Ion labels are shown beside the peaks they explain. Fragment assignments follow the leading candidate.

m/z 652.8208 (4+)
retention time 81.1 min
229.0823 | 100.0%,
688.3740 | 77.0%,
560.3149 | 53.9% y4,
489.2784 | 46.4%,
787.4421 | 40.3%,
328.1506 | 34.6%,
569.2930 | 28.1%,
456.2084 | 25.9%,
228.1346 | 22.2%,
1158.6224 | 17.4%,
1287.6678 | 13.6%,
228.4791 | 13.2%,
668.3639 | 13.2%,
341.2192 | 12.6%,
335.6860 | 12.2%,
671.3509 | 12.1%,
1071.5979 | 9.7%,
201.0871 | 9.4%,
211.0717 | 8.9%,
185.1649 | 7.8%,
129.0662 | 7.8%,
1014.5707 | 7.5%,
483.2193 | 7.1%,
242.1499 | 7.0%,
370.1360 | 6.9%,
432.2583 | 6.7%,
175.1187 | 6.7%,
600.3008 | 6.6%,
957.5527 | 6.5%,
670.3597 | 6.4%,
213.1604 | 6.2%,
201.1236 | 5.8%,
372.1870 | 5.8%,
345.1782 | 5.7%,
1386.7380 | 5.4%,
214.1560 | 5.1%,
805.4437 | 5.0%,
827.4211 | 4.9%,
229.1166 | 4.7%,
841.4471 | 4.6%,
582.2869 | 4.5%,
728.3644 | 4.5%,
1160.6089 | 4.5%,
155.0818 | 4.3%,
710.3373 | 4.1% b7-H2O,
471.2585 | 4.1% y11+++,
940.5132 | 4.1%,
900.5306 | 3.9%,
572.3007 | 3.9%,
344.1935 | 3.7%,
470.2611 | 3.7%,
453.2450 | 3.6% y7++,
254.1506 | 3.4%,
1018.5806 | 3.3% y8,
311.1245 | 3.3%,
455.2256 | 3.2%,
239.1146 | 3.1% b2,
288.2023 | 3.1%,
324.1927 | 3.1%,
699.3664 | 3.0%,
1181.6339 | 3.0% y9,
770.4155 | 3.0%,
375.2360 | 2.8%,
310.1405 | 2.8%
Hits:
1. THTMLGSADEPGVMYLTMLHLYK [90%]
Precursor mass error: +0.2 ppm
Explained intensity: 10%
Organism: Homo sapiens
Neutral mass: 2607.254 Da
Order taken from the database: T1-H2, T3-G12, V13-M14, T17-L19, H20-K23

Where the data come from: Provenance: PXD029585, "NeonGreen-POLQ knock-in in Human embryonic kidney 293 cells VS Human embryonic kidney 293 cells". The sample is from Homo sapiens. The sample was digested using trypsin. Note that the data were acquired on Orbitrap Exploris 480 with HCD fragmentation.